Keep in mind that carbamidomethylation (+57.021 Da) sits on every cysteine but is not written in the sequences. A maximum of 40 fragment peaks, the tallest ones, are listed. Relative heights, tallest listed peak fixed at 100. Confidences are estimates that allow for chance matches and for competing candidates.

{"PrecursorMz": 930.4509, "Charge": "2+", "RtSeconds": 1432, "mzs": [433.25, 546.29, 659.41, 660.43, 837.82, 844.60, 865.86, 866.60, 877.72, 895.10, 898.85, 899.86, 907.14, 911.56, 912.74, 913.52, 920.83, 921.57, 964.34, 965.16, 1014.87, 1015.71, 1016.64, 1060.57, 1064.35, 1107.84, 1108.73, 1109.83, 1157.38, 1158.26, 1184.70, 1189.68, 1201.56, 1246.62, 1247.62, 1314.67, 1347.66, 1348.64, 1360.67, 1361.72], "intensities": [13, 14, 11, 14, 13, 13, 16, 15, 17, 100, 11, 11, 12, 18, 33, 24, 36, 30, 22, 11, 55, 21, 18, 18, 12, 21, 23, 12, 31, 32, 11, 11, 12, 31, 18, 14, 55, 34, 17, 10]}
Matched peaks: y3 433.25, y4 546.29, y5 659.41, y7 844.60, y17^2+ 895.10, p-H2O^2+ 921.57, y9 1060.57, y10 1189.68, b13 1201.56, y11 1246.62, y11 iso1 1247.62, b14 1314.67, y12 1347.66, y12 iso1 1348.64
Best candidate: AAVDGVTGEESNALLEER
Confidence in the match: secure
Mods: none | Elemental formula: C76H126N22O32 | Calculated mass: 1858.8908 Da | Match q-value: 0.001 | Protein match: Enoyl-CoA_hydratase/isomerase_family/2-enoyl-CoA_Hydratase_C-terminal_region_containing_protein_-_putative (LINF_360041200, A0A6L0XTV0) | Organism: Leishmania infantum

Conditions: Species sampled: Leishmania infantum. Affinity purification–mass spectrometry was used to define the interactomes of the Cullin-1-RING ligase components SKP1 and CUL1 in Leishmania infantum promastigotes. Lines expressing endogenously tagged 3xmyc-mCherry::SKP1 or 3xmyc-mCherry::CUL1 (three replicates each) were immunoprecipitated with anti-myc beads and compared to the untagged parental Cas9 T7 line (two replicates) as a negative control. Sample details: material: promastigote cells; genotype: parental Cas9 T7 (untagged control); treatment: anti-myc pull-down, no bait (control); extract: anti-myc immunoprecipitate, on-bead tryptic digest. The digesting enzyme was trypsin. The instrument in this experiment was LTQ Orbitrap Velos; ions were fragmented by CID. Fragment m/z values are accurate only to about 0.5.